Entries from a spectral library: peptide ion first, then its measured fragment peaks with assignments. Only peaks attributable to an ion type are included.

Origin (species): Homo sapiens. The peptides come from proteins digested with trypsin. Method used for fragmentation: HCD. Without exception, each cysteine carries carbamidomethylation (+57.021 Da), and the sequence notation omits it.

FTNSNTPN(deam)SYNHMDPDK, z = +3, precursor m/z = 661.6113
-----
  <110.072, 0.160> H immonium
  <120.081, 1.000> F immonium
  <129.102, 0.215> y1-H2O
  <130.086, 0.135> y1-NH3
  <136.076, 0.234> Y immonium
  <147.113, 0.363> y1
  <174.087, 0.047> internal NS-CO
  <202.082, 0.207> internal NS
  <213.087, 0.135> internal PN(deam)
  <216.098, 0.199> internal TN
  <221.128, 0.447> a2
  <231.114, 0.035> b2-H2O
  <245.113, 0.037> y2-NH3
  <249.122, 0.205> b2
  <262.139, 0.222> y2
  <303.130, 0.114> y5++
  <316.123, 0.035> internal NSN
  <345.157, 0.081> b3-H2O
  <359.192, 0.864> y3
  <384.134, 0.039> internal HMD
  <474.218, 0.086> y4
  <553.728, 0.079> y9++
  <605.257, 0.091> y5
  <611.244, 0.098> y10++
  <650.764, 0.036> y11-H2O++
  <651.263, 0.077> y11-NH3++
  <659.772, 0.573> y11++
  <701.286, 0.091> y12-H2O++
  <710.287, 0.097> y12++
  <742.317, 0.089> y6
  <859.339, 0.032> y15-NH3++
  <867.858, 0.040> y15++
  <1019.412, 0.081> y8
  <1106.446, 0.093> y9
  <1221.489, 0.138> y10
  <1300.525, 0.077> y11-H2O
  <1318.532, 0.287> y11
-----
Confidence: 99%

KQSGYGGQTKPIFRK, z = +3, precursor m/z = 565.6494
-----
  <101.071, 0.074> Q immonium
  <101.107, 0.036> a1
  <129.102, 1.000> y1-H2O
  <130.086, 0.028> y1-NH3
  <136.075, 0.097> Y immonium
  <147.112, 0.047> y1
  <212.139, 0.042> internal TK-H2O
  <216.098, 0.017> internal QS
  <230.149, 0.092> internal TK
  <239.150, 0.063> b2-H2O
  <240.134, 0.081> b2-NH3
  <243.108, 0.016> internal GGQ
  <257.160, 0.030> b2
  <330.712, 0.059> y5++
  <394.760, 0.021> y6++
  <450.282, 0.030> y3
  <514.313, 0.018> internal PIFR
  <522.951, 0.041> y14+++
  <559.974, 0.061> prec-NH3+++
  <563.365, 0.030> y4
  <643.389, 0.024> y5-NH3
  <647.865, 0.025> y11++
  <660.418, 0.484> y5
  <676.380, 0.040> y12++
  <678.321, 0.018> b7
  <711.373, 0.039> y13-NH3++
  <719.892, 0.195> y13++
  <774.917, 0.033> b14++
  <775.411, 0.103> y14-NH3++
  <783.922, 0.074> y14++
  <788.513, 0.037> y6
  <806.377, 0.039> b8
  <889.417, 0.019> b9-H2O
  <889.560, 0.042> y7
  <907.424, 0.035> b9
  <1131.663, 0.018> y10
-----
Confidence: 99%

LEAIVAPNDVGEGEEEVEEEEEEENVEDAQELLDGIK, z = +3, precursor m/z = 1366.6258
-----
  <102.055, 0.132> E immonium
  <129.102, 0.110> y1-H2O
  <130.086, 0.312> y1-NH3
  <147.113, 0.613> y1
  <185.128, 0.099> internal AI
  <213.161, 0.125> internal IV
  <241.081, 0.287> internal EE-H2O
  <243.133, 0.251> b2
  <244.093, 0.057> internal EN
  <259.092, 0.369> internal EE
  <284.197, 0.151> internal AIV
  <314.171, 1.000> b3
  <317.217, 0.630> y3
  <327.129, 0.150> internal PND
  <355.235, 0.100> internal AIVA
  <370.124, 0.199> internal EEE-H2O
  <371.192, 0.120> internal QEL
  <388.136, 0.254> internal EEE
  <399.262, 0.232> a4
  <413.238, 0.555> internal EAIV
  <426.200, 0.116> internal PNDV
  <427.254, 0.298> b4
  <432.245, 0.743> y4
  <484.276, 0.578> internal QELL
  <502.180, 0.049> internal EEEN
  <526.322, 0.246> b5
  <545.328, 0.601> y5
  <569.367, 0.101> a6
  <597.362, 0.399> b6
  <658.415, 0.426> y6
  <787.458, 0.380> y7
  <915.516, 0.243> y8
  <986.548, 0.394> y9
  <1022.542, 0.157> b10
  <1101.578, 0.404> y10
  <1212.603, 0.059> y11-H2O
  <1230.620, 0.930> y11
  <1329.693, 0.214> y12
  <1443.724, 0.201> y13
  <1572.763, 0.054> y14
  <1573.767, 0.100> y14 M+1
-----
Confidence: 99%